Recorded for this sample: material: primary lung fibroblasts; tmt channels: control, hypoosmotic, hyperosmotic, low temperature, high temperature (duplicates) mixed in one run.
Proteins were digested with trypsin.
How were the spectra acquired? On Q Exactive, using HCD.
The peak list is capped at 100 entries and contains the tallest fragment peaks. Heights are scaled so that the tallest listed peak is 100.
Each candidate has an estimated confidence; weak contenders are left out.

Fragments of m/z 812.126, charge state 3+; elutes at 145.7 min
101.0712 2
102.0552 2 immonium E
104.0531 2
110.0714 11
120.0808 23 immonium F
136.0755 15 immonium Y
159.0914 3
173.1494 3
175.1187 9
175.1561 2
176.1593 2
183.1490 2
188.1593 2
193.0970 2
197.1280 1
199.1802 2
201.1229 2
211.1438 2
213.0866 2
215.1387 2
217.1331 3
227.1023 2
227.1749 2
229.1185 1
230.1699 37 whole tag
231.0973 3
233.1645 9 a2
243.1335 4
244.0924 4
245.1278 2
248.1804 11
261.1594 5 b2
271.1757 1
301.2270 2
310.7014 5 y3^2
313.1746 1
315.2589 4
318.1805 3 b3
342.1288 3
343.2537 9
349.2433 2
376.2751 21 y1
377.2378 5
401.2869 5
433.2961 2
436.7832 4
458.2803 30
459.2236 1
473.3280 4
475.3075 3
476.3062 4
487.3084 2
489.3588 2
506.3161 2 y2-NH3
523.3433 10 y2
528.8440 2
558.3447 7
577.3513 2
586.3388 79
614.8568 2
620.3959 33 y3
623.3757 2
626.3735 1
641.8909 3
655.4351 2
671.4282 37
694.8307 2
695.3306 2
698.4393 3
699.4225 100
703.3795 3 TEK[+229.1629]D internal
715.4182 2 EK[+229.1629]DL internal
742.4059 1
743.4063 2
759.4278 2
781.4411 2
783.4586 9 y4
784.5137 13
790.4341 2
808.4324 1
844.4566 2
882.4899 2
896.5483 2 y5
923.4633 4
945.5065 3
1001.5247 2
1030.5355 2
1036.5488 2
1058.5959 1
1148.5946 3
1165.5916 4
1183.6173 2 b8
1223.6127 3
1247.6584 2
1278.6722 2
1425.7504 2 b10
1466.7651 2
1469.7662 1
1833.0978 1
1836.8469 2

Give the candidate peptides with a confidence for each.
FLGYTEK[+229.1629]DLELLYPFK[+229.1629] [very strong]

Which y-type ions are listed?
y1, y2, y3, y4 and y5.